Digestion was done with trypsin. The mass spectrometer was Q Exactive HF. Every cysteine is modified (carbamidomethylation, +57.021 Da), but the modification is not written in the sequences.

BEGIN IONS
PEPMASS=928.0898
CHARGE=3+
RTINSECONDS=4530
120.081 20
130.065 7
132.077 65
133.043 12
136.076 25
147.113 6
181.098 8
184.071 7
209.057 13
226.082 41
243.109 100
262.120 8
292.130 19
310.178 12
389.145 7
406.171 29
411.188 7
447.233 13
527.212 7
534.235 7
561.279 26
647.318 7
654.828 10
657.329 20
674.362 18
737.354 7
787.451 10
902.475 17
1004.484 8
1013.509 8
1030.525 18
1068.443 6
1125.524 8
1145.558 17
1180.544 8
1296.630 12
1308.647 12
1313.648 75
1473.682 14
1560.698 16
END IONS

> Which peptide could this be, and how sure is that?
{"NQYQLDAFNQSCPADQDIINHYK": 0.99}

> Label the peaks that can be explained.
y1	147.113
y2	310.178
y3	447.233
y4	561.279
y5	674.362
y6	787.451
y7	902.475
y8	1030.525
y9	1145.558
y11	1313.648
y11²⁺	657.329
y12	1473.682
y12²⁺	737.354
y13	1560.698
b2	243.109
b3	406.171
b4	534.235
b5	647.318
y8-NH3	1013.509
y11-NH3	1296.630
y20-NH3²⁺	1180.544
b2-NH3	226.082
b3-NH3	389.145
int. FN	262.120
int. QY	292.130
int. PADQD	527.212
immonium F	120.081
immonium C(cam)	133.043
immonium Y	136.076